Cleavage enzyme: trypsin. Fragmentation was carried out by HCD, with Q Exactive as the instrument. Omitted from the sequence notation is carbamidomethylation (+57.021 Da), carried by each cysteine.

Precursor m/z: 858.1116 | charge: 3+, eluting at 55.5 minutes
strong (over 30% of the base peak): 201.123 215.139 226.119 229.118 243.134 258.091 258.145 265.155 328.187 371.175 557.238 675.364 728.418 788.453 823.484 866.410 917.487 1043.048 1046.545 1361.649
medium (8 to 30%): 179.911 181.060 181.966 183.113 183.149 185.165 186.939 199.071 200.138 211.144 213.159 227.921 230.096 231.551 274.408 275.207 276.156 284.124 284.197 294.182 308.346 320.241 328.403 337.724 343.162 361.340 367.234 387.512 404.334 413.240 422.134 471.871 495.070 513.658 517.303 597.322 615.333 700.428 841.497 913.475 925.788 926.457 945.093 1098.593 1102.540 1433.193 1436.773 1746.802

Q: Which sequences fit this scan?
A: LTTGLEIIPCLADEEQ(deam)ISAQLEK - secure

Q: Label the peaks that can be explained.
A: b2 = 215.139 | y2-H2O = 258.145 | y2 = 276.156 | int IPC = 371.175 | int GLEI = 413.240 | y4 = 517.303 | int PCLAD = 557.238 | b6-H2O = 597.322 | b6 = 615.333 | y6 = 675.364 | a7 = 700.428 | b7 = 728.418 | y7 = 788.453 | b8-H2O = 823.484 | b8 = 841.497 | y15 2+ = 866.410 | y8 = 917.487 | y9 = 1046.545 | b10 = 1098.593 | y12 = 1361.649

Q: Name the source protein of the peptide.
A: Type II secretion system protein E (Cthe_1107, A3DEG0, Acetivibrio thermocellus), residues 327 to 349.

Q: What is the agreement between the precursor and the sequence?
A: +5.4 ppm, based on a calculated m/z of 858.1069.